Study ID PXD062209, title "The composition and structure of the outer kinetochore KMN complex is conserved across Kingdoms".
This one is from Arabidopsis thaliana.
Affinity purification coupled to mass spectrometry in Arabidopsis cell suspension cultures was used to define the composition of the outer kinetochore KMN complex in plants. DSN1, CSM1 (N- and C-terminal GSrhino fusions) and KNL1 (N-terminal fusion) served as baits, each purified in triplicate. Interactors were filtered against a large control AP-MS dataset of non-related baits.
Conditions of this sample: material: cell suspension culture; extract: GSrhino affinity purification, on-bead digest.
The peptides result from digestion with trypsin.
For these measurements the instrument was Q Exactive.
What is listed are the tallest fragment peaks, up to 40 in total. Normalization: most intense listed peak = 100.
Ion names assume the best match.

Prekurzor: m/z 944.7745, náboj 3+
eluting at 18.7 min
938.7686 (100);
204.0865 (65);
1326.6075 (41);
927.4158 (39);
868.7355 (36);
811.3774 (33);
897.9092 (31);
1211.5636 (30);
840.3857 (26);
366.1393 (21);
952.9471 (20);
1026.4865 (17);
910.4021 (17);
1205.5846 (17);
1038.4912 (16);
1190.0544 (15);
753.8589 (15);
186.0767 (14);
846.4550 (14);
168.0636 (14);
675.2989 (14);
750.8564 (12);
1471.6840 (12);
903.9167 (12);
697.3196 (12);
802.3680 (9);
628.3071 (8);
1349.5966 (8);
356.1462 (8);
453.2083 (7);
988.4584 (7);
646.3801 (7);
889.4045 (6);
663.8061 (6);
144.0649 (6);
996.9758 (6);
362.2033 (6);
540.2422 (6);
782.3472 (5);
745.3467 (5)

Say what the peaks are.
p-H2O+++ at 938.7686, y13 at 1326.6075, y9 at 927.4158, y24+++ at 868.7355, b14++ at 811.3774, y17++ at 897.9092, y12 at 1211.5636, y8 at 840.3857, y18-H2O++ at 952.9471, y10 at 1026.4865, b8 at 910.4021, b9 at 1038.4912, b13++ at 753.8589, b16++ at 903.9167, b12++ at 697.3196, b14-H2O++ at 802.3680, y6 at 628.3071, internal-PEE at 356.1462, b4 at 453.2083, b18-NH3++ at 988.4584, y17-NH3++ at 889.4045, y13++ at 663.8061, b18++ at 996.9758, y4 at 362.2033, b5 at 540.2422, b7 at 782.3472, b13-NH3++ at 745.3467

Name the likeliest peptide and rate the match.
LDSHSQNQKPEELN(+0.98)GQVSPDEHSGAK
Match confidence: 0.99
Other contenders: -